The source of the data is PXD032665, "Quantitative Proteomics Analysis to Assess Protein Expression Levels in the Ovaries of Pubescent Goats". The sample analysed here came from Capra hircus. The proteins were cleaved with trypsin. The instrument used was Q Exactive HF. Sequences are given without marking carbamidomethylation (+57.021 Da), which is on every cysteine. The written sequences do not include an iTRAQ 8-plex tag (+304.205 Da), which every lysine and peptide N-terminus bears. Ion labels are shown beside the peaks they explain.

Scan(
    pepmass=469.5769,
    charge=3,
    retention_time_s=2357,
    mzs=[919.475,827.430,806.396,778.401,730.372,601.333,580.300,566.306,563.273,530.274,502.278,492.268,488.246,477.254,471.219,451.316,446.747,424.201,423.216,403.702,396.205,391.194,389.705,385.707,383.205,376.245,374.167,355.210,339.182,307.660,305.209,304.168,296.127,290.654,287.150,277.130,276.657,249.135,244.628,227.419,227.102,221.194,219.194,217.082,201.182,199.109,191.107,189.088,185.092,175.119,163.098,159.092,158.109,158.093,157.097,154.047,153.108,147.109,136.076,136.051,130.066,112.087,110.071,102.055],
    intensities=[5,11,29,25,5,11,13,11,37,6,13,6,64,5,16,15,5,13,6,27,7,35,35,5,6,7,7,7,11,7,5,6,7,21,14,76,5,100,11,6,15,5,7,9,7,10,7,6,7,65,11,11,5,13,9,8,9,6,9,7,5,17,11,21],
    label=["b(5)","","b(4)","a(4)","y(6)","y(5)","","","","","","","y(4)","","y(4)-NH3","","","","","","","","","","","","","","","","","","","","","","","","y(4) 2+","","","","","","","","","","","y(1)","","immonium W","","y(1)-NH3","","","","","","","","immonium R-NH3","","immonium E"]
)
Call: GEWEIQ[Deamidated]PSR
Assignment confidence: 0.55
Next best: GEWEIPQ[Deamidated]SR (prob. 0.25)